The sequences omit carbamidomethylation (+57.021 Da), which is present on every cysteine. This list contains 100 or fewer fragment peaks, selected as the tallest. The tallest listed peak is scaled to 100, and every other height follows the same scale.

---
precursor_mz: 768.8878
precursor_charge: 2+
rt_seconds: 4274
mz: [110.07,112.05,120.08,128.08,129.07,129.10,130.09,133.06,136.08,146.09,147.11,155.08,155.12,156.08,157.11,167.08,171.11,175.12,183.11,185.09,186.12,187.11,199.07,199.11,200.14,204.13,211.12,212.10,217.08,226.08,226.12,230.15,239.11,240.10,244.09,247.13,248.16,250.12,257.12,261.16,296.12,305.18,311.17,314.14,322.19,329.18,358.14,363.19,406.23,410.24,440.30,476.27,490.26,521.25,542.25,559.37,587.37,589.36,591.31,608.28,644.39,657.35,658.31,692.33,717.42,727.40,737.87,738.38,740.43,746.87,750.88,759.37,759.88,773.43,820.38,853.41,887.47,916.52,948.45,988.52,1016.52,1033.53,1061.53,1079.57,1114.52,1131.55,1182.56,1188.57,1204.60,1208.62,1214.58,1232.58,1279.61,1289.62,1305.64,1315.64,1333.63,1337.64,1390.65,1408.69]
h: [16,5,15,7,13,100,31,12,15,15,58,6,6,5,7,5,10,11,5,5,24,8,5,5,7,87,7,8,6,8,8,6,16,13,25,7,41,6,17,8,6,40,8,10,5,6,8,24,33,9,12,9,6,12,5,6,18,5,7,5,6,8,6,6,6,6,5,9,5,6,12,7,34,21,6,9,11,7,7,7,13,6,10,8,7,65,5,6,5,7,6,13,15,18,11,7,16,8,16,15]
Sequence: RIGLFGENEDTTGK
Conf.: almost certain, 99%
Theoretical neutral mass: 1535.7580 Da | Matched intensity: 56% | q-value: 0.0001 | Source protein: Calcium-transporting ATPase (sca-1, G5EEK8) | Protein positions: 639-652 | Organism: Caenorhabditis elegans | Measured neutral mass: 1535.761 Da
Fragment ions:
F immonium 120.08
y1-H2O 129.10
y1-NH3 130.09
y1 147.11
IG internal 171.11
y2-H2O 186.12
y2-NH3 187.11
DT-H2O internal 199.07
y2 204.13
DT internal 217.08
EN-H2O internal 226.08
EN internal 244.09
y3 305.18
y4 406.23
b4 440.30
y5 521.25
a5 559.37
b5 587.37
b11-NH3(2+) 608.28
b6 644.39
b12-H2O(2+) 658.31
precursor-H2O(2+) 759.88
b7 773.43
b8 887.47
a9 988.52
b9 1016.52
b10-NH3 1114.52
b10 1131.55
a11 1204.60
b11-H2O 1214.58
b11 1232.58
a12 1305.64
b12-H2O 1315.64
b12 1333.63
b13 1390.65

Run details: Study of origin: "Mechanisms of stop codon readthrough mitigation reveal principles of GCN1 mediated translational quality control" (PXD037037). Species listed for the study: Caenorhabditis elegans and Homo sapiens. The proteins underwent trypsin digestion. Peptides were fragmented with HCD and the spectra were recorded on Q Exactive HF.